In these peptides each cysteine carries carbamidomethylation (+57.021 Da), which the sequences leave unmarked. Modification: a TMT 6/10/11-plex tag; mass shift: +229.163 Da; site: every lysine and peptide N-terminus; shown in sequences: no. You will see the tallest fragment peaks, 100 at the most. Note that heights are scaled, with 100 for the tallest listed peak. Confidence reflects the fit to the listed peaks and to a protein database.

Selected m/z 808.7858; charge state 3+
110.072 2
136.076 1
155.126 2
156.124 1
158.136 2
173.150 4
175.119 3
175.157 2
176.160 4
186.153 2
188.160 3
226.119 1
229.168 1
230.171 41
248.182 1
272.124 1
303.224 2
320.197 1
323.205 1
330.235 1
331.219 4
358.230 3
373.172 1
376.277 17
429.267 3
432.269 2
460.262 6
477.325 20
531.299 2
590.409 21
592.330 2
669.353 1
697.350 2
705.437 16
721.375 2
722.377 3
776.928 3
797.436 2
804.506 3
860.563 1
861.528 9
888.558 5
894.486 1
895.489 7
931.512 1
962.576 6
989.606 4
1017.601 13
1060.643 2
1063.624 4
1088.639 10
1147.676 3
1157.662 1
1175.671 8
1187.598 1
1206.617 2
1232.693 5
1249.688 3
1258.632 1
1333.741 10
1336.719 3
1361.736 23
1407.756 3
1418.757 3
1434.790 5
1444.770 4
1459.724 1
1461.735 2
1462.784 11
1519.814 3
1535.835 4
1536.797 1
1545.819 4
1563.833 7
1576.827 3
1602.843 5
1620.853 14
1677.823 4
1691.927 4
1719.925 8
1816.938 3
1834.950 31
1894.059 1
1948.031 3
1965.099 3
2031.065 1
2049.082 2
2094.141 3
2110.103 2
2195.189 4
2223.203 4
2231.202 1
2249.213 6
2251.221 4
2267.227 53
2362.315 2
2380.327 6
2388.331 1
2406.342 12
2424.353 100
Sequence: TEAKEASGETTGVDITK
How sure: 0.99
PTMs: only the fixed ones
Chemical formula: C95[13C]12H181N22[15N]3O37
Error: -0.3 ppm
Bonds covered: 16 of 16
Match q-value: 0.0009
Labelled peaks:
376.277	y1 +K
477.325	y2 +T
590.409	y3 +I
705.437	y4 +D
804.506	y5 +V
861.528	y6 +G
962.576	y7 +T
1063.624	y8 +T
1249.688	y10 +GE
1336.719	y11 +S
1407.756	y12 +A
1536.797	y13 +E
1894.059	y14 +K
1965.099	y15 +A
2094.141	y16 +E
331.219	b1 +T
460.262	b2 +E
531.299	b3 +A
888.558	b4 +K
1017.601	b5 +E
1088.639	b6 +A
1175.671	b7 +S
1232.693	b8 +G
1361.736	b9 +E
1462.784	b10 +T
1563.833	b11 +T
1620.853	b12 +G
1719.925	b13 +V
1834.950	b14 +D
1948.031	b15 +I
2049.082	b16 +T
1157.662	b7-H2O
1444.770	b10-H2O
1545.819	b11-H2O
1602.843	b12-H2O
1816.938	b14-H2O
2031.065	b16-H2O
303.224	a1
432.269	a2
860.563	a4
989.606	a5
1060.643	a6
1147.676	a7
1333.741	a9
1434.790	a10
1535.835	a11
1691.927	a13
2424.353	p
272.124	int(GVD)
373.172	int(TGVD)
230.171	tag ion

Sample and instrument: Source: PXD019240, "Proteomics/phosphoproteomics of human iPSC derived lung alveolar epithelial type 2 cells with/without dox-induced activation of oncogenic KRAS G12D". Sample source (organism): Homo sapiens. Experimental condition: strain: iPSC line with NKX2-1 GFP and SFTPC tdTomato reporters; material: iPSC-derived alveolar epithelial type 2 cells; genotype: doxycycline-inducible KRAS G12D in AAVS1; extract: whole proteome; tmt mix: doxycycline vs vehicle. The protein sample was treated with trypsin for digestion. What were the spectra measured on? Q Exactive HF-X. Charge deconvolution was applied to those fragments whose charge was readable.